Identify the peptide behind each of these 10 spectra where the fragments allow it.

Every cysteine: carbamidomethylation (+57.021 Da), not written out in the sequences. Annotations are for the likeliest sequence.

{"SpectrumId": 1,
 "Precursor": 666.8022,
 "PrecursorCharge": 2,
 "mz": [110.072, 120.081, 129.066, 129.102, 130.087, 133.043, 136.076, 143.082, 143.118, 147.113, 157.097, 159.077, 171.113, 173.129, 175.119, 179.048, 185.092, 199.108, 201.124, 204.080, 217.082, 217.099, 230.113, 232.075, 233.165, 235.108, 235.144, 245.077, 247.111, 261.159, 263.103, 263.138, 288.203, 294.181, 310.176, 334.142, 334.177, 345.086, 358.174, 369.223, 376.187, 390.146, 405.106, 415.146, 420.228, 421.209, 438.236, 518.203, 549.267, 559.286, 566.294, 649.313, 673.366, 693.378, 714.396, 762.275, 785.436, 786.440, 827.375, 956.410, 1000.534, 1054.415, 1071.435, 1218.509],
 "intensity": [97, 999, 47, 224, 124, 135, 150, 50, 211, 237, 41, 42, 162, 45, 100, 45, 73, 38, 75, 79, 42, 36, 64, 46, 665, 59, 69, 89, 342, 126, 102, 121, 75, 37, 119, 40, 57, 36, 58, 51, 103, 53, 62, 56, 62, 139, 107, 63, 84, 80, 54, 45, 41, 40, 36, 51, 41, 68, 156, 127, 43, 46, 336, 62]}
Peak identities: 147.113 y1; 310.176 y2; 438.236 y3; 566.294 y4; 334.177 y5^2; 827.375 y6; 956.410 y7; 1071.435 y8; 1218.509 y9; 261.159 b2; 376.187 b3; 129.102 y1-18; 130.087 y1-17; 420.228 y3-18; 421.209 y3-17; 549.267 y4-17; 1054.415 y8-17; 358.174 b3-18; 233.165 a2; 217.082 int DE-28; 230.113 int TQ; 235.108 int FD-28; 245.077 int DE; 263.103 int FD; 390.146 int CTQ; 405.106 int DEC; 518.203 int CTQQ; 120.081 F immonium; 133.043 C(cam) immonium; 136.076 Y immonium
Peptide: LFDECTQQYK with an M+1 precursor
Confidence: 99%

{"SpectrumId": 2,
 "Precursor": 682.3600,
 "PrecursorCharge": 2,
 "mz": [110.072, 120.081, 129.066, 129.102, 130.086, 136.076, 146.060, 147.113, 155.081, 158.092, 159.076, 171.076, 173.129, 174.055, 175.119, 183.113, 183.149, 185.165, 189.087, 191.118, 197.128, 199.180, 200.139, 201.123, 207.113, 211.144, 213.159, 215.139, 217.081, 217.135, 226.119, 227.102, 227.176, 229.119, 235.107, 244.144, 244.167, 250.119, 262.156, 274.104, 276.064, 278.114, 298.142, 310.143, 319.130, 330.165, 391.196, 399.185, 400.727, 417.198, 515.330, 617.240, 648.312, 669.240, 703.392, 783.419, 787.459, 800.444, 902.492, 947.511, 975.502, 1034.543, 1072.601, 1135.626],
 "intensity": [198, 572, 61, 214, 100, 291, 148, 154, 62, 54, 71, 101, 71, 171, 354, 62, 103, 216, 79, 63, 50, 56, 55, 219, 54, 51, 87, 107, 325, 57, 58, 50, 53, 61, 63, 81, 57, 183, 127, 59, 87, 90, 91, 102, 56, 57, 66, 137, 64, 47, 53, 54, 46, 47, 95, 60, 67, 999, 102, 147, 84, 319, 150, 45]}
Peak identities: 175.119 y1; 515.330 y4; 703.392 y6; 800.444 y7; 400.727 y7^2; 947.511 y8; 1034.543 y9; 217.081 b2; 330.165 b3; 417.198 b4; 158.092 y1-17; 783.419 y7-17; 399.185 b4-18; 189.087 a2; 155.081 int PG; 173.129 int IS-28; 183.113 int IS-18; 199.180 int LL-28; 201.123 int IS; 207.113 int SF-28; 227.176 int LL; 229.119 int DI; 235.107 int SF; 120.081 F immonium
Peptide: TDISFPGMLLNR
Confidence: 90%

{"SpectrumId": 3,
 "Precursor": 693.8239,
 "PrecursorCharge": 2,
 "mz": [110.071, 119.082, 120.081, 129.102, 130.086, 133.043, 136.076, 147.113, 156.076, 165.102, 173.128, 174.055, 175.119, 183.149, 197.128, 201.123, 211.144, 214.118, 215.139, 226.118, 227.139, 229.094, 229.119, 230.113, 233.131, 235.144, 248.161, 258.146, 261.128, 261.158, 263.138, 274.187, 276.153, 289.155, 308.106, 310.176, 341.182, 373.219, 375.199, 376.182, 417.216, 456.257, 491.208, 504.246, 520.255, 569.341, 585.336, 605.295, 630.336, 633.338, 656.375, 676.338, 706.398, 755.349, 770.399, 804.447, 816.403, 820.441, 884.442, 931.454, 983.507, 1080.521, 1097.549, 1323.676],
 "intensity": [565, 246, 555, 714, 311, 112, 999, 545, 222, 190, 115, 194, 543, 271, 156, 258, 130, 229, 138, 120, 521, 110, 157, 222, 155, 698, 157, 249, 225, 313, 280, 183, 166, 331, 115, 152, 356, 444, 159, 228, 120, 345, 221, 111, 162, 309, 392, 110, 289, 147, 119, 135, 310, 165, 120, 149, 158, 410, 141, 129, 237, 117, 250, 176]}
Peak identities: 147.113 y1; 261.158 y2; 375.199 y3; 585.336 y5; 656.375 y6; 816.403 y7; 263.138 b2; 129.102 y1-18; 130.086 y1-17; 235.144 a2; 120.081 F immonium; 133.043 C(cam) immonium; 136.076 Y immonium
Peptide: YVFCCAPINNK with an M+1 precursor
Confidence: 99%

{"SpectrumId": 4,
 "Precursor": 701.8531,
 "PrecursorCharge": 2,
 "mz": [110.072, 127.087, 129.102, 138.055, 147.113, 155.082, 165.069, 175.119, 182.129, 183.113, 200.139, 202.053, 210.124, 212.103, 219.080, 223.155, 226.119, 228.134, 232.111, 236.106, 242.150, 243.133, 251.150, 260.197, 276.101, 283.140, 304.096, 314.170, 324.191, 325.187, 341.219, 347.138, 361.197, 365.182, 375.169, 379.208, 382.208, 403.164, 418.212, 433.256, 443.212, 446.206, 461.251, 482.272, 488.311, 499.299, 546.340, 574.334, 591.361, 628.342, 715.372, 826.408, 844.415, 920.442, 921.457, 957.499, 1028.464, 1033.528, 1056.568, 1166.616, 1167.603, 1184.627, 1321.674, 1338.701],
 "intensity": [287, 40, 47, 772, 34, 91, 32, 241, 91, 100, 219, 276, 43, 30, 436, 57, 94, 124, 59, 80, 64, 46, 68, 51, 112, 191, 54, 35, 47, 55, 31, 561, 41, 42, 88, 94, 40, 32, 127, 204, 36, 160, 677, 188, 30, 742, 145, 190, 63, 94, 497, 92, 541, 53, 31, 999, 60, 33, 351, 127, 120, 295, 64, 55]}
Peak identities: 175.119 y1; 499.299 y4; 628.342 y5; 715.372 y6; 844.415 y7; 957.499 y8; 1056.568 y9; 1184.627 y10; 219.080 b2; 347.138 b3; 446.206 b4; 482.272 y4-17; 826.408 y7-18; 1166.616 y10-18; 1167.603 y10-17; 155.082 b2-64; 283.140 b3-64; 382.208 b4-64; 418.212 a4; 200.139 int QV-28; 226.119 int PQ; 228.134 int QV; 243.133 int LE; 276.101 int M[Oxidation]Q; 325.187 int PQV; 341.219 int QVL; 375.169 int M[Oxidation]QV
Peptide: AM[Oxidation]QVLESEPQVR
Confidence: 99%

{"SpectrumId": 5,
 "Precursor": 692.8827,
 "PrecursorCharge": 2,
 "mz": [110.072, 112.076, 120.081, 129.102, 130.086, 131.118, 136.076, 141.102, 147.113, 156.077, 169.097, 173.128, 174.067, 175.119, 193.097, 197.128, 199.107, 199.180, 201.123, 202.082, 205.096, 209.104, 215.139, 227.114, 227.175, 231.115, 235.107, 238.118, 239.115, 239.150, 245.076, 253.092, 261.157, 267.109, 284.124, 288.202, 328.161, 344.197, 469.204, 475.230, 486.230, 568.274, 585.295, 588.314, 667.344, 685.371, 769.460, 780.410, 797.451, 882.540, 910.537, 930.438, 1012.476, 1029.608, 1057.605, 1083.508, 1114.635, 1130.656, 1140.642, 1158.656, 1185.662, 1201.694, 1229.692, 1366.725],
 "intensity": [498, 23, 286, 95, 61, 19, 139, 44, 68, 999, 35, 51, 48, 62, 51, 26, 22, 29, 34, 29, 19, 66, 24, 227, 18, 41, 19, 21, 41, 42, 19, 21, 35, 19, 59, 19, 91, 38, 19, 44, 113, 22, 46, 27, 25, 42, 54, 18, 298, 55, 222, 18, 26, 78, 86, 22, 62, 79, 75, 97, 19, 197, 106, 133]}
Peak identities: 156.077 y1; 227.114 y2; 328.161 y3; 475.230 y4; 588.314 y5; 486.230 b4; 585.295 b5; 797.451 b7; 910.537 b8; 1057.605 b9; 1158.656 b10; 1229.692 b11; 209.104 y2-18; 239.150 b2-17; 469.204 b4-17; 568.274 b5-17; 667.344 b6-17; 1140.642 b10-18; 769.460 a7; 882.540 a8; 1029.608 a9; 1130.656 a10; 1201.694 a11; 199.180 int IL-28; 227.175 int IL; 261.157 int LF; 110.072 H immonium; 120.081 F immonium
Peptide: VRDDVVILFTAH
Confidence: 99%

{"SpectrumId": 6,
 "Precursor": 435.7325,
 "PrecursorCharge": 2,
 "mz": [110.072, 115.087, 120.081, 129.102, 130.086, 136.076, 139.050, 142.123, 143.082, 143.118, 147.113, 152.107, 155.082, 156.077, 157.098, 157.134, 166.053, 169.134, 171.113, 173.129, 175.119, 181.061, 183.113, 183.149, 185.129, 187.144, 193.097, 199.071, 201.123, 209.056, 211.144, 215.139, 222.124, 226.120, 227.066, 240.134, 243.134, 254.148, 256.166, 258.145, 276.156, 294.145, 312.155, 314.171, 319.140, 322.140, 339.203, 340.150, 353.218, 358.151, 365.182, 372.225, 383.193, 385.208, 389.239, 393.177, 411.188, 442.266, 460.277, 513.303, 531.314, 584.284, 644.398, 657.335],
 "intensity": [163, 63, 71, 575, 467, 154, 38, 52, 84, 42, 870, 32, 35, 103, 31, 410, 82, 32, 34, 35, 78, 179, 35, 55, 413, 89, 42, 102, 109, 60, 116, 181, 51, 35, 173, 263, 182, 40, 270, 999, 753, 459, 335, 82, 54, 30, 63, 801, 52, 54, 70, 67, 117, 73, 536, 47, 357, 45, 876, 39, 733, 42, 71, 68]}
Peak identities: 147.113 y1; 276.156 y2; 389.239 y3; 460.277 y4; 531.314 y5; 644.398 y6; 227.066 b2; 340.150 b3; 411.188 b4; 129.102 y1-18; 130.086 y1-17; 258.145 y2-18; 442.266 y4-18; 513.303 y5-18; 209.056 b2-18; 322.140 b3-18; 393.177 b4-18; 199.071 a2; 312.155 a3; 383.193 a4; 115.087 int AA-28; 143.082 int AA; 157.134 int LA-28; 185.129 int LA; 215.139 int LE-28; 243.134 int LE; 256.166 int LAA; 314.171 int ALE; 385.208 int AALE
Peptide: ED[Dehydrated]LAALEK
Confidence: 65%
Other candidates: E[Dehydrated]DLAALEK (confidence 20%)
Localization is not certain.

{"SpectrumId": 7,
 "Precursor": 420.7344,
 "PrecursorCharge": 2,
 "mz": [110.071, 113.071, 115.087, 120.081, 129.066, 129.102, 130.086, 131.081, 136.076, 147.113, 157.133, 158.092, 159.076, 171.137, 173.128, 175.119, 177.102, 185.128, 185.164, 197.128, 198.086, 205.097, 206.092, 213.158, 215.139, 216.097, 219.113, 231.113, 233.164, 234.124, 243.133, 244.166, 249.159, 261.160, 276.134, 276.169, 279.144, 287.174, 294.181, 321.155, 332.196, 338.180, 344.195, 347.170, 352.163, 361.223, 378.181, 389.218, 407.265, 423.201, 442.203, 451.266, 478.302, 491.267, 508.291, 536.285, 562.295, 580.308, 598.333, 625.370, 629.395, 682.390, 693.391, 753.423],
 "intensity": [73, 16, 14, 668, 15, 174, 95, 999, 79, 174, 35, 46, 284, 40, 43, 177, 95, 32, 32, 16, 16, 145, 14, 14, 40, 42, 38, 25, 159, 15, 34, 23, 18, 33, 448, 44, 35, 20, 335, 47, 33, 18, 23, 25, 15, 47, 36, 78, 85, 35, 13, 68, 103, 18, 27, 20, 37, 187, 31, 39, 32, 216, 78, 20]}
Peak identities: 147.113 y1; 294.181 y2; 407.265 y3; 478.302 y4; 625.370 y5; 682.390 y6; 753.423 y7; 159.076 b2; 216.097 b3; 129.102 y1-18; 130.086 y1-17; 276.169 y2-18; 198.086 b3-18; 131.081 a2; 129.066 int AG; 157.133 int AL-28; 177.102 int GF-28; 185.128 int AL; 205.097 int GF; 219.113 int FA; 233.164 int LF-28; 261.160 int LF; 276.134 int AGF; 332.196 int FAL; 347.170 int AGFA; 389.218 int GFAL; 120.081 F immonium
Peptide: SAGFALFK
Confidence: 99%

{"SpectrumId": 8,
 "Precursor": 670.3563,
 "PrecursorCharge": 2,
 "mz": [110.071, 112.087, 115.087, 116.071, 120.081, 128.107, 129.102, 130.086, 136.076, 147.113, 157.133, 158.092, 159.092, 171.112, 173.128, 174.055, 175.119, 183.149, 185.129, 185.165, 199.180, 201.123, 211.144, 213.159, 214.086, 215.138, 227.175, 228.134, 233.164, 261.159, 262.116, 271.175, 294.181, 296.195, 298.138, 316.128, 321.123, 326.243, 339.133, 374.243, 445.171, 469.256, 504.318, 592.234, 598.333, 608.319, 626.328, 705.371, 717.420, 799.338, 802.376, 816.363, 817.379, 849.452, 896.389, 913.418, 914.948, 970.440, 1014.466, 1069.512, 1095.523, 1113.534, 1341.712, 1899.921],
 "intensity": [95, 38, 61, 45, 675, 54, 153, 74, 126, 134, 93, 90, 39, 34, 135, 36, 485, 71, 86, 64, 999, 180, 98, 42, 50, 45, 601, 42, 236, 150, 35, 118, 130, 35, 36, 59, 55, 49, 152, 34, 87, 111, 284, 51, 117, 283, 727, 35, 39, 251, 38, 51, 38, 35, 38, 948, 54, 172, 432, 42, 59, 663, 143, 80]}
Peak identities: 175.119 y1; 469.256 y3; 816.363 y5; 913.418 y6; 1014.466 y7; 1113.534 y8; 227.175 b2; 326.243 b3; 158.092 y1-17; 799.338 y5-17; 896.389 y6-17; 1095.523 y8-18; 199.180 a2; 173.128 int VT-28; 185.165 int IV-28; 201.123 int VT; 213.159 int IV; 316.128 int PW[Dioxidation]; 445.171 int PW[Dioxidation]E; 112.087 R-17 immonium; 120.081 F immonium; 159.092 W immonium
Peptide: LIVTPW[Dioxidation]EFFR
Confidence: 90%

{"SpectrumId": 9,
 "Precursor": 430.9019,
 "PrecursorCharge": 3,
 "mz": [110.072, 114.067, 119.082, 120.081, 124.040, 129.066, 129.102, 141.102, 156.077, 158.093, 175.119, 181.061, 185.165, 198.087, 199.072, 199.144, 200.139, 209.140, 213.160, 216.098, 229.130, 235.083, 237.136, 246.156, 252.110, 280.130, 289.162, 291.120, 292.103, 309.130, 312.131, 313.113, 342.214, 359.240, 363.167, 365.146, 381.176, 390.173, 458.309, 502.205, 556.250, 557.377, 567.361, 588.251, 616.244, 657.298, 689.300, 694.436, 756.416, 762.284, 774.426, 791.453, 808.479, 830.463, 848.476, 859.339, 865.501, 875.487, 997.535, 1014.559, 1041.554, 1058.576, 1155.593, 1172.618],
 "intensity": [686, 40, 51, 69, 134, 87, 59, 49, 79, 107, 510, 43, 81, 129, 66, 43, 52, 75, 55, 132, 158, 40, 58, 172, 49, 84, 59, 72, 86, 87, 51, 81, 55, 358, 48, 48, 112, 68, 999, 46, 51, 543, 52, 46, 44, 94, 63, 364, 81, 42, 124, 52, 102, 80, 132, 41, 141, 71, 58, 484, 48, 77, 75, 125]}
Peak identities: 175.119 y1; 246.156 y2; 359.240 y3; 458.309 y4; 557.377 y5; 694.436 y6; 808.479 y7; 865.501 y8; 216.098 b2; 313.113 b3; 158.093 y1-17; 229.130 y2-17; 342.214 y3-17; 791.453 y7-17; 848.476 y8-17; 1058.576 y10-17; 1172.618 y11-17; 198.087 b2-18; 199.072 b2-17; 185.165 int VI-28; 199.144 int VV; 209.140 int HV-28; 213.160 int VI; 237.136 int HV; 252.110 int NH; 309.130 int GNH; 110.072 H immonium
Peptide: TNN[Ammonia-loss]LGNHVVIAR
Confidence: 45%
Other candidates: TNNLGN[Ammonia-loss]HVVIAR (confidence 25%)
Localization is not certain.

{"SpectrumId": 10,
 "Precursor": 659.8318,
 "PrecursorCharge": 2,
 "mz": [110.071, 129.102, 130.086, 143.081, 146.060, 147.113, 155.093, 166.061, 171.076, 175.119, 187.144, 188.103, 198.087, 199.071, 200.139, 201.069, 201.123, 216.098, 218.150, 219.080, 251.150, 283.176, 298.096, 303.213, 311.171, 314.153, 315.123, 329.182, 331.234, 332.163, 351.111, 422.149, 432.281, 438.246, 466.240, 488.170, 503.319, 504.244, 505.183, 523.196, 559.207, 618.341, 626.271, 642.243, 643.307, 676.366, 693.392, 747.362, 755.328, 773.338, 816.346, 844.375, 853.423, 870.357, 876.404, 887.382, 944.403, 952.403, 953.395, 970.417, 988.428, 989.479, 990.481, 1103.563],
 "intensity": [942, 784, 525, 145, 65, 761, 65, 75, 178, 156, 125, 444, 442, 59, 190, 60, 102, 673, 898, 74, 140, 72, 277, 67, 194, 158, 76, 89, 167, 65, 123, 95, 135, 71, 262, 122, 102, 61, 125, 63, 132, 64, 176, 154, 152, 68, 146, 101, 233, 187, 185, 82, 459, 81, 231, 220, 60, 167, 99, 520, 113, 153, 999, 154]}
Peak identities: 147.113 y1; 218.150 y2; 331.234 y3; 432.281 y4; 503.319 y5; 693.392 y6; 853.423 y7; 990.481 y8; 1103.563 y9; 216.098 b2; 329.182 b3; 466.240 b4; 626.271 b5; 816.346 b6; 887.382 b7; 988.428 b8; 129.102 y1-18; 130.086 y1-17; 200.139 y2-18; 201.123 y2-17; 676.366 y6-17; 198.087 b2-18; 199.071 b2-17; 311.171 b3-18; 870.357 b7-17; 970.417 b8-18; 188.103 a2; 438.246 a4; 251.150 int IH; 298.096 int HC; 351.111 int CW[Trp->Kynurenin]; 422.149 int CW[Trp->Kynurenin]A; 488.170 int HCW[Trp->Kynurenin]; 523.196 int CW[Trp->Kynurenin]AT; 559.207 int HCW[Trp->Kynurenin]A; 110.071 H immonium
Peptide: NTIHCW[Trp->Kynurenin]ATIAK
Confidence: 90%

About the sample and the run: The study covers Spodoptera frugiperda and Trichoplusia ni. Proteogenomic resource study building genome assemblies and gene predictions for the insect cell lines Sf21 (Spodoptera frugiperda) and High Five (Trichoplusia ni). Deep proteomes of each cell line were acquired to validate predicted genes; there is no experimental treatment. Protein digestion was performed with trypsin. Processing: isotope clusters collapsed and converted to charge 1; other peaks left as measured.